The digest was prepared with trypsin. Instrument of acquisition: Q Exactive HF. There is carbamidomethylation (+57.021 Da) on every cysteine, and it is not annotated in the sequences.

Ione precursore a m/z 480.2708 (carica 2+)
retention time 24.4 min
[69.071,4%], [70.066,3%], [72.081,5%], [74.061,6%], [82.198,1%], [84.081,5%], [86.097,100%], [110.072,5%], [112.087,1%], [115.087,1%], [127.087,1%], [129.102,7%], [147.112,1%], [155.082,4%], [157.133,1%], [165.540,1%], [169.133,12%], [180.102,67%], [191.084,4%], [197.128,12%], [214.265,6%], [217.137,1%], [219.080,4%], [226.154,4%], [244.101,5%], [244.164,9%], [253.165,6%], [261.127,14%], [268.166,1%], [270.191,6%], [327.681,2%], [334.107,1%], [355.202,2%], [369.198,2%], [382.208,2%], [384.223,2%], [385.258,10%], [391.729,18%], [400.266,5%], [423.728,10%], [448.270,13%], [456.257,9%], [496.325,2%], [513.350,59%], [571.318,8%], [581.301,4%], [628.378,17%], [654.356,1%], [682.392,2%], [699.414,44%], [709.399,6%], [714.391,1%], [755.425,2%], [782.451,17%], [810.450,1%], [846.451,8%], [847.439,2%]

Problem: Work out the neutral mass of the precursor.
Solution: Computed: 958.527 Da. Method: (m/z − 1.00728) × 2.

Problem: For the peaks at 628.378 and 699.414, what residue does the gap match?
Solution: The observed gap, 71.036, agrees with the residue mass of alanine (A), 71.037.

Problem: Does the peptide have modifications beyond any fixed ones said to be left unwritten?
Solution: Yes. Mods: oxidation on M2.

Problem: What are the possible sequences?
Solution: IM[+15.9949]ADLRPK [0.99]

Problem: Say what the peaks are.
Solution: 86.097 (L/I immonium), 513.350 (y4), 699.414 (y6), 391.729 (y7-CH4SO++), 628.378 (y5), 782.451 (y7-CH4SO), 261.127 (b2), 448.270 (prec-CH4SO++), 197.128 (b2-CH4SO), 423.728 (y7++), 456.257 (int(ADLR)), 244.164 (y2), 846.451 (y7), 129.102 (y1-H2O), 270.191 (int(LR)), 400.266 (y3), 84.081 (K-NH3 immonium), 191.084 (int(M[+15.9949]A-CO)), 219.080 (int(M[+15.9949]A)), 226.154 (y2-H2O), 70.066 (P immonium), 496.325 (y4-NH3), 682.392 (y6-NH3), 334.107 (int(M[+15.9949]AD)), 147.112 (y1), 268.166 (b3-CH4SO), 112.087 (R-NH3 immonium)

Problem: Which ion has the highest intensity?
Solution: The m/z 86.097 peak is L/I immonium, meaning the immonium ion of leucine or isoleucine.